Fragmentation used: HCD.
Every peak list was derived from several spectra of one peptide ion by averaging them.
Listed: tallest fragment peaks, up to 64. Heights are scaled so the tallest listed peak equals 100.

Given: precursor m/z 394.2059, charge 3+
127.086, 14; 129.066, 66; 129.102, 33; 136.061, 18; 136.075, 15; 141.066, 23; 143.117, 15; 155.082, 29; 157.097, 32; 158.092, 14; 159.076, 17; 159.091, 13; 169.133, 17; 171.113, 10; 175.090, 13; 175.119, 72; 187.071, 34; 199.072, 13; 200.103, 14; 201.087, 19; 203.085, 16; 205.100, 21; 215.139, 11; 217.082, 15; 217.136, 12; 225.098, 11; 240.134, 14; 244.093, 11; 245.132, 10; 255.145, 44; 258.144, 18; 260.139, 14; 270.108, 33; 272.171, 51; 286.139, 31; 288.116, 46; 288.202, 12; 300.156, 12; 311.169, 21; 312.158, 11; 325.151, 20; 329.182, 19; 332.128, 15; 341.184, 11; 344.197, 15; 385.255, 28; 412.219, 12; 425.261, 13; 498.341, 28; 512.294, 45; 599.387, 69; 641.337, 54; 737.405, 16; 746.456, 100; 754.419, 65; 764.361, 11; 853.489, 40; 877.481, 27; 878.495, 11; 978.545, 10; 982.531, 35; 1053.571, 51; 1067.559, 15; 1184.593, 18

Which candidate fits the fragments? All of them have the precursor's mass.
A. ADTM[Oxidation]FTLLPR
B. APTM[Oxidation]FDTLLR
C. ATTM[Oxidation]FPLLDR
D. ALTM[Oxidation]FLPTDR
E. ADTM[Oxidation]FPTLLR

A.

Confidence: near certain
Marked peaks: y_1 175.119; y_2 272.171; y_3 385.255; y_4 498.341; y_5 599.387; y_6 746.456; b_2 187.071; b_3 288.116; y_1-NH3 158.092; y_2-NH3 255.145; b_3-H2O 270.108; a_2 159.076